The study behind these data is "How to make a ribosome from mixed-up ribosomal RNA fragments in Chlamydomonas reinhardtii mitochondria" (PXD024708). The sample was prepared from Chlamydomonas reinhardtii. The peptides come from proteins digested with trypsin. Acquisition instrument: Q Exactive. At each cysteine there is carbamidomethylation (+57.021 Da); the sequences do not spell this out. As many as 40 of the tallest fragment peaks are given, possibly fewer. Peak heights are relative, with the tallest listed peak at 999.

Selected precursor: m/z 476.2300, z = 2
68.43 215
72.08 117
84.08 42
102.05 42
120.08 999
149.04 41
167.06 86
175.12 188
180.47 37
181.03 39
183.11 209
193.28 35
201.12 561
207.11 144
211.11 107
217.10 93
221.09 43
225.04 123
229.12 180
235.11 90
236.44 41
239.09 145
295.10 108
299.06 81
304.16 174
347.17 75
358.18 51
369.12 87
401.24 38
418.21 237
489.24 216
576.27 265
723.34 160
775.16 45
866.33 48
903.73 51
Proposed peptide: EVFSAAGDR - almost certain, 99%
Modified residues: none
Formula: C40H62N12O15
Precursor mass error: -0.3 ppm
Intensity explained: 68%
Protein: Uncharacterized protein (CHLRE_06g303850v5, A0A2K3DR53)
Species: Chlamydomonas reinhardtii
Stretches of unproven order: E1-V2, G7-D8
Peak labels: 175.12: y1 +R, 347.17: y3 +GD, 418.21: y4 +A, 489.24: y5 +A, 576.27: y6 +S, 723.34: y7 +F, 229.12: b2 +EV, 211.11: b2-H2O, 358.18: b3-H2O, 102.05: a1, 201.12: a2, 207.11: int. FS-CO, 217.10: int. FS-H2O, 235.11: int. FS, 72.08: immonium V, 120.08: immonium F